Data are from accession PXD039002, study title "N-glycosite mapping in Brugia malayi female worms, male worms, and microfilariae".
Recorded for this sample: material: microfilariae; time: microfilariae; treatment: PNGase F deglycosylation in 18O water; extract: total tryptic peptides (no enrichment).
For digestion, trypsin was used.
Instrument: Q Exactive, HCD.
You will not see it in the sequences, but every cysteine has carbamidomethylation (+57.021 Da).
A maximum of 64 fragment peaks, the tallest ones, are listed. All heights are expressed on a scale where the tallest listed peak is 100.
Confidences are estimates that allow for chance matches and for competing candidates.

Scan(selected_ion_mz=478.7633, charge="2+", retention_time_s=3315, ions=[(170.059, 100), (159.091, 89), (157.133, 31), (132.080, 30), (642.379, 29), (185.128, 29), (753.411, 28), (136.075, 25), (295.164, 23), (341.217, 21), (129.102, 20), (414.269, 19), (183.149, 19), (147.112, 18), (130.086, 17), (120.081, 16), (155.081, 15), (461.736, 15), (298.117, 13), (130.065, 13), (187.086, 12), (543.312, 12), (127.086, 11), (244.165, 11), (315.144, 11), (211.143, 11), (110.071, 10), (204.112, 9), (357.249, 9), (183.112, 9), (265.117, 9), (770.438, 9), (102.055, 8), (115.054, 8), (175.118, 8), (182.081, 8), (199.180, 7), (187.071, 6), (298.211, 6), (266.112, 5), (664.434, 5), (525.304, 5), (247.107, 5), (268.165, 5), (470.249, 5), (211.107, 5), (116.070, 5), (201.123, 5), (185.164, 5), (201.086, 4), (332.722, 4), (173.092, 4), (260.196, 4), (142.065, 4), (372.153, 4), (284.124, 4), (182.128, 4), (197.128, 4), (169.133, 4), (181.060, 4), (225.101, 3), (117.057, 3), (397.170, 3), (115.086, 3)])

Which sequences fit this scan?
1. WQVEGPLK [almost certain, 99%]

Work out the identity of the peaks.
102.055  Imm-E
129.102  y1-H2O
130.086  y1-NH3
147.112  y1
159.091  Imm-W
260.196  y2
266.112  int. EGP-H2O
268.165  int. GPL
284.124  int. EGP
298.117  b2-NH3
315.144  b2
357.249  y3
414.269  y4
470.249  precursor-NH3++
525.304  y5-H2O
543.312  y5
642.379  y6
753.411  y7-NH3
770.438  y7

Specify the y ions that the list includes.
y1, y2, y3, y4, y5, y6 and y7.